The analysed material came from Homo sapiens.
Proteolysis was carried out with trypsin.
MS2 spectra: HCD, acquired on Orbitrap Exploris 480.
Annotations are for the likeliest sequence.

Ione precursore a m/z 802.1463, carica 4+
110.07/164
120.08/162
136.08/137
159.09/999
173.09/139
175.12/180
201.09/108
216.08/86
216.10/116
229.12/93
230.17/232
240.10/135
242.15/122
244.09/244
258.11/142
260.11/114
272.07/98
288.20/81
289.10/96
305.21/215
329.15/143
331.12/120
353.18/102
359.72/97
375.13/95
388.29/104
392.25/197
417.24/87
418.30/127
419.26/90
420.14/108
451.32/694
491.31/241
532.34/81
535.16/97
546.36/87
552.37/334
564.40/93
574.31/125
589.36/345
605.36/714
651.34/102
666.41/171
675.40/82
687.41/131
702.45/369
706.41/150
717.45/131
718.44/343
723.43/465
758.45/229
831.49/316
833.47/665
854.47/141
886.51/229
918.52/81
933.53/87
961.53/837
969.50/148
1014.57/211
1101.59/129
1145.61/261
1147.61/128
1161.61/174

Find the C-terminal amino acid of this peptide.
K = lysine.

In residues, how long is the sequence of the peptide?
22 residues in total.

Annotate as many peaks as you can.
451.32: y1+ | 552.37: y2+ | 666.41: y3+ | 723.43: y4+ | 854.47: y5+ | 969.50: y6+ | 392.25: b1+ | 491.31: b2+ | 605.36: b3+ | 718.44: b4+ | 833.47: b5+ | 961.53: b6+ | 1147.61: b7+ | 706.41: y4-NH3+ | 933.53: a6+ | 173.09: int. TA | 201.09: int. AE | 216.10: int. NT | 229.12: int. LD | 240.10: int. EQ-H2O | 242.15: int. QI | 244.09: int. DQ | 258.11: int. EQ | 260.11: int. MQ | 289.10: int. QC[Carbamidomethyl] | 329.15: int. AEQ | 375.13: int. MQD | 420.14: int. QC[Carbamidomethyl]M | 535.16: int. C[Carbamidomethyl]MQD | 159.09: immonium W | 305.21: intact tag

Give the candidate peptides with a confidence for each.
[TMTpro]-SVNLDQWTAEQIQC[Carbamidomethyl]MQDMGNTK[TMTpro]
ID confidence: confident
Close rivals: -
Probably mixed in: [TMTpro]-NLGIESQDVMQQATNAILR, 3+, precursor 802.43. Ions: 175.12: y1+ | 288.20: y2+ | 532.34: b2+ | 589.36: b3+ | 687.41: y6+ | 702.45: b4+ | 758.45: y7+ | 831.49: b5+ | 886.51: y8+ | 918.52: b6+ | 1014.57: y9+ | 1145.61: y10+ | 1161.61: b8+